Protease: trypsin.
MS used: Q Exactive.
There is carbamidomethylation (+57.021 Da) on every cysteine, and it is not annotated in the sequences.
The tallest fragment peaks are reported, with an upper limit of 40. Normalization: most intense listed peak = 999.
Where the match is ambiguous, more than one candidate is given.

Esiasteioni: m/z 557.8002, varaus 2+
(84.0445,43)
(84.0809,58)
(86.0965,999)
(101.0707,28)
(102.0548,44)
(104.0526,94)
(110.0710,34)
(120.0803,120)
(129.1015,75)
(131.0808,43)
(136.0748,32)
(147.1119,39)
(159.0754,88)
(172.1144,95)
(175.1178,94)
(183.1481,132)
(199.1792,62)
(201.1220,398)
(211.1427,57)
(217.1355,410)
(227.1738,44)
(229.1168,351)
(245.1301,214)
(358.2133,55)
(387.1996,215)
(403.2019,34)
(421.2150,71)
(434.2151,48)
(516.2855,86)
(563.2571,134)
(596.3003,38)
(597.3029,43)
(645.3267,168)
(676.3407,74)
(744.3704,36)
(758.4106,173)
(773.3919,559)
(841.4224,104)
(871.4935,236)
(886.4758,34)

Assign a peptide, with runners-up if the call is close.
DIIPIEMQR (confidence 99%)

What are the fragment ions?
86.10 L/I immonium, 773.39 y6, 201.12 a2, 229.12 b2, 387.20 y6^2, 563.26 y4, 183.15 internal-IP-CO, 104.05 M immonium, 175.12 y1, 676.34 y5, 199.18 internal-II-CO, 211.14 internal-IP, 434.22 y3, 227.17 internal-II, 102.05 E immonium, 84.04 E-H2O immonium, 886.48 y7, 101.07 Q immonium
Another precursor seems to contribute: MILLEINNR (2+), giving 245.13 b2, 358.21 b3, 403.20 y3, 516.29 y4, 645.33 y5, 758.41 y6, 871.49 y7